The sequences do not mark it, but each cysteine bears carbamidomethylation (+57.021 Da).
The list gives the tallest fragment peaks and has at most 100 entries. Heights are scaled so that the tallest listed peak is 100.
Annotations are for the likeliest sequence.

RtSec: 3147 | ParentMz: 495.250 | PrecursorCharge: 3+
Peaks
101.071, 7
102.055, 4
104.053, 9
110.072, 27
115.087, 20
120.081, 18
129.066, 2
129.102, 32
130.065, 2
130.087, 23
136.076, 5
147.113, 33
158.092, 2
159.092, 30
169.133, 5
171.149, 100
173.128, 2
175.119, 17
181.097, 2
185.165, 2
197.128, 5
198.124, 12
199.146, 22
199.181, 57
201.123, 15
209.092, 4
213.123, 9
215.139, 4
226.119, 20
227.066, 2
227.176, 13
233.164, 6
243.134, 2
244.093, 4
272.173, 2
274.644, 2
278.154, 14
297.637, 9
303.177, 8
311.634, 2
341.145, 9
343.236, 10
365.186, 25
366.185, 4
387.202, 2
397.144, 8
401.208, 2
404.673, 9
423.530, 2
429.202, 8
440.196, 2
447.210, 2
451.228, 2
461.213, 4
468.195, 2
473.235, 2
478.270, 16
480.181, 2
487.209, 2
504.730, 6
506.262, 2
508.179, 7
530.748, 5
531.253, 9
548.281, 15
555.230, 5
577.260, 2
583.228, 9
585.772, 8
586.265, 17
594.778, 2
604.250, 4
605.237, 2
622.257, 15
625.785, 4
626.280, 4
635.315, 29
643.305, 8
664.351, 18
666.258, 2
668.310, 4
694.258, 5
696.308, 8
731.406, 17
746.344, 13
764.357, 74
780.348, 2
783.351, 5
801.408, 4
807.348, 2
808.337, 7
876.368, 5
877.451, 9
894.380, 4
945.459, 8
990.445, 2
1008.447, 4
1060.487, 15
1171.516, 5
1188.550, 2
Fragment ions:
101.071	imm Q
104.053	imm M
110.072	imm H
129.102	y1-18
130.087	y1-17
147.113	y1
159.092	imm W
171.149	a2
199.146	b2
278.154	y2
341.145	internal PQD
365.186	y3
387.202	internal WLS
397.144	internal DGSH
401.208	y6^2
429.202	y11^3
473.235	y8^2
478.270	y4
530.748	y9^2
585.772	y10-18^2
586.265	y10-17^2
594.778	y10^2
622.257	internal PQDGSH
643.305	y11^2
664.351	y5
801.408	y6
945.459	y8
1060.487	y9
1171.516	y10-17
1188.550	y10
Assignment: VVPQDGSHWLSMK - 99%
Elemental formula: C66H102N18O19S; From protein: UDP-glucuronosyltransferase 1A6 (UGT1A6, P19224); Location: 31-43; Protein's organism: Homo sapiens; Measured neutral mass: 1482.728 Da; Residues the ladder does not order: G6-S7

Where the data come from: Species: Homo sapiens. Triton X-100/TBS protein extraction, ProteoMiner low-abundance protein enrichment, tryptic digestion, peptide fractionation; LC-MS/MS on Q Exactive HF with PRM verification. Conditions of this sample: material: kidney tissue; method: LC-MS/MS, Q Exactive HF. These are HCD spectra.